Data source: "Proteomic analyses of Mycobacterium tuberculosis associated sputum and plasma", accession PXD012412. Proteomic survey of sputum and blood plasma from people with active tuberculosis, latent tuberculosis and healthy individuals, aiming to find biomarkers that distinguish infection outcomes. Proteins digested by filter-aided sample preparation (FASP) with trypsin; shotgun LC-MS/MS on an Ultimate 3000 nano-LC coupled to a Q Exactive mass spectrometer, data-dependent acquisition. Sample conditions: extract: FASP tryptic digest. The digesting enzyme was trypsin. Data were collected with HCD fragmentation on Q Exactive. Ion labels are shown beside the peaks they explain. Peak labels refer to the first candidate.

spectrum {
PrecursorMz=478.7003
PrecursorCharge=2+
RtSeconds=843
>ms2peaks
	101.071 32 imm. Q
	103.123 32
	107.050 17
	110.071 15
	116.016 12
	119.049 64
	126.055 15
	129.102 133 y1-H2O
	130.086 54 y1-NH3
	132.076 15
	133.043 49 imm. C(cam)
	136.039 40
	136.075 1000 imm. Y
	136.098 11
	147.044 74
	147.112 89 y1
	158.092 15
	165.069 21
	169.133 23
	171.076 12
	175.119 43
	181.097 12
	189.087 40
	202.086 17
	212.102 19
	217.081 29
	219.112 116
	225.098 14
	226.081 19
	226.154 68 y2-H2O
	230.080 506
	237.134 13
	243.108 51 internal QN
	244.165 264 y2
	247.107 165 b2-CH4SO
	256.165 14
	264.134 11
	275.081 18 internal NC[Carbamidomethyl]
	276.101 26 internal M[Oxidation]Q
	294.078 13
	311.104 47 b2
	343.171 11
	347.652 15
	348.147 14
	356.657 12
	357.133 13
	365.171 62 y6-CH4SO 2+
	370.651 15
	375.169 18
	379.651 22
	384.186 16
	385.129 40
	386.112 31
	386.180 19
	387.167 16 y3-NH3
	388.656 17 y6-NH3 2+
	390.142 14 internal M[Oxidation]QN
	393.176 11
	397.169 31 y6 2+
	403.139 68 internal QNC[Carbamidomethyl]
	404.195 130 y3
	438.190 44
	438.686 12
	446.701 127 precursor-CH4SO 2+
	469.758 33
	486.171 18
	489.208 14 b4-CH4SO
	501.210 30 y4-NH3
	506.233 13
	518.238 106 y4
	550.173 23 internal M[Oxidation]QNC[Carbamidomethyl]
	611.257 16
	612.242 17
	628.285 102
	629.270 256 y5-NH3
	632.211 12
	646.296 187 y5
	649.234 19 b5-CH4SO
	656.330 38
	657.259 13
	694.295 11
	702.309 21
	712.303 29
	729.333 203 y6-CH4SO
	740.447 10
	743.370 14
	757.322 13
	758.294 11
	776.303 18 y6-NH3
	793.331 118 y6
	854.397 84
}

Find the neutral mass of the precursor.
Taking the proton mass 1.00728 off the m/z and then multiplying by 2 gives 955.386 Da.

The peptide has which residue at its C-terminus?
The residue is lysine (K).

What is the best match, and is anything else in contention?
- YM[Oxidation]QNC[Carbamidomethyl]PK (prob. 99%)

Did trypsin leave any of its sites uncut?
Zero missed sites.

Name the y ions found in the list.
y1, y2, y3, y4, y5 and y6.

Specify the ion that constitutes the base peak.
The signal at m/z 136.075 corresponds to imm. Y, namely the immonium ion of tyrosine.